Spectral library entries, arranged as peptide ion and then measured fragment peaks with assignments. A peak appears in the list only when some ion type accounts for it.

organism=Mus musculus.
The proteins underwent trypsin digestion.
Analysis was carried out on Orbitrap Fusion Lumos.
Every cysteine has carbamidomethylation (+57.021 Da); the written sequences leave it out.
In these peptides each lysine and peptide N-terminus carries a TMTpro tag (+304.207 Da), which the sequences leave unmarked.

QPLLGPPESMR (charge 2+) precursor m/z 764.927
155.0811=5 = GP internal
158.0919=5 = y1-NH3
175.1185=24 = y1
183.1488=8 = PL-CO internal
211.1437=10 = PL internal
227.1021=12 = PE internal
252.1340=4 = GPP internal
268.1651=4 = LGP internal
305.2140=28 = whole tag
324.1551=11 = PPE internal
381.1764=9 = GPPE internal
393.1910=20 = y3
405.2778=28 = a1
411.1868=5 = PPES internal
433.2724=65 = b1
602.2590=6 = y5-NH3
615.4145=10 = a3
619.2860=5 = y5
643.4090=14 = b3
699.3121=21 = y6-NH3
716.3386=19 = y6
756.3331=18 = y7-NH3
756.4938=6 = b4
773.3599=30 = y7
813.5147=10 = b5
886.4434=14 = y8
999.5271=6 = y9
1078.5696=4 = y10-H2O
1079.5537=12 = y10-NH3
1096.5793=100 = y10
Reliability: 0.99

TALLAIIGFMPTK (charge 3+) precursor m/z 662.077
120.0805=10 = imm(F)
171.1125=2 = IG internal
199.1801=2 = LL-CO internal
227.1750=1 = LL internal
284.1964=2 = IIG internal
305.2141=4 = whole tag
318.1807=2 = IGF internal
406.2618=2 = b1
451.3196=20 = y1
477.2989=5 = b2
534.3571=1 = y2-H2O
552.3676=11 = y2
562.3877=1 = a3
590.3829=22 = b3
631.4091=2 = y3-H2O
649.4199=59 = y3
675.4713=1 = a4
703.4669=42 = b4
774.5038=100 = b5
780.4604=7 = y4
859.5926=2 = a6
887.5875=37 = b6
927.5282=1 = y5
984.5504=4 = y6
1057.6929=6 = b8
Reliability: 0.99

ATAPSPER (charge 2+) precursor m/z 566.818
112.0867=8 = imm(R-NH3)
157.1080=5 = y1-H2O
158.0921=16 = y1-NH3
175.1187=100 = y1
287.1346=6 = y2-NH3
305.2140=45 = whole tag
348.2561=11 = a1
376.2510=26 = b1
384.1873=100 = y3-NH3
401.2139=23 = y3
411.1870=10 = PSPE internal
459.2885=8 = b2-H2O
471.2189=7 = y4-NH3
477.2986=31 = b2
520.3408=9 = a3
530.3250=11 = b3-H2O
548.3356=58 = b3
585.2982=34 = y5
639.3085=11 = y6-NH3
656.3352=16 = y6
704.4249=8 = a5
714.4087=7 = b5-H2O
732.4196=19 = b5
757.3823=16 = y7
Reliability: 0.99